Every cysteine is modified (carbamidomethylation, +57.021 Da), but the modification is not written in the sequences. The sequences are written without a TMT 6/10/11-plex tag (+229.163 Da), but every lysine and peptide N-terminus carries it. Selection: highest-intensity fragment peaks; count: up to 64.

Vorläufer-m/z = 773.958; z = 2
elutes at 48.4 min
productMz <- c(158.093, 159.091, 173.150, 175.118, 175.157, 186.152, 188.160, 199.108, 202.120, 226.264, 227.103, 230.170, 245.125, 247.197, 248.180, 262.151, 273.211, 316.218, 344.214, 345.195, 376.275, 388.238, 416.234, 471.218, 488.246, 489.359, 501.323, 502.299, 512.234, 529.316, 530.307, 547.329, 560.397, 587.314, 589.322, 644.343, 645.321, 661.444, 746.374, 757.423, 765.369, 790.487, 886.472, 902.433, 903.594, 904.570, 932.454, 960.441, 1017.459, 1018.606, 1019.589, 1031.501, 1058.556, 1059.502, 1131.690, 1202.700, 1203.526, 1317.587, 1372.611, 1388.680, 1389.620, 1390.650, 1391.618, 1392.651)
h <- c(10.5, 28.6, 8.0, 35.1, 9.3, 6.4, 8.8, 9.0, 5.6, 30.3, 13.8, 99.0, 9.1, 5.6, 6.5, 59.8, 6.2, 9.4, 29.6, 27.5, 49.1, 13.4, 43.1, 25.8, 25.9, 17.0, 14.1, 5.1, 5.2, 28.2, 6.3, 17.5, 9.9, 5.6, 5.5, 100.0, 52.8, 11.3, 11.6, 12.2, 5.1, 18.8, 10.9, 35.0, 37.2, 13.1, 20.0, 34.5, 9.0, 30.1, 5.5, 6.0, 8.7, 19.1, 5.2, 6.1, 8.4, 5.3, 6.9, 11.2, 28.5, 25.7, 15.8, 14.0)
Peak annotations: y1 = 376.275 | y2 = 489.359 | y3 = 560.397 | y4 = 661.444 | y5 = 790.487 | y7 = 1018.606 | y8 = 1131.690 | b1 = 345.195 | b2 = 416.234 | b3 = 529.316 | b4 = 644.343 | b5 = 757.423 | b6 = 886.472 | b8 = 1058.556 | a2 = 388.238 | a3 = 501.323 | whole tag = 230.170
Leading candidate: DALN[Deamidated]IETAIK
P(correct): 99%
Alternatives: none
Mods: deamidation on N4 | Explained intensity: 40% | Neutral mass: 1545.901 Da

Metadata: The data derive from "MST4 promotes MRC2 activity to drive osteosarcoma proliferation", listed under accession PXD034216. Organism of origin: Homo sapiens. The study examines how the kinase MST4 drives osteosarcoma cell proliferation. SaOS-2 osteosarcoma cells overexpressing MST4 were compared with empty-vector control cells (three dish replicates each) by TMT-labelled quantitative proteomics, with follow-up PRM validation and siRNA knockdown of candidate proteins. The sample: strain: SaOS-2; material: osteosarcoma cells; tmt mix: MST4 overexpression and empty vector control, three replicates each. Peptides were produced with trypsin as the protease. The measurements used Orbitrap Fusion as the mass spectrometer and HCD for fragmentation.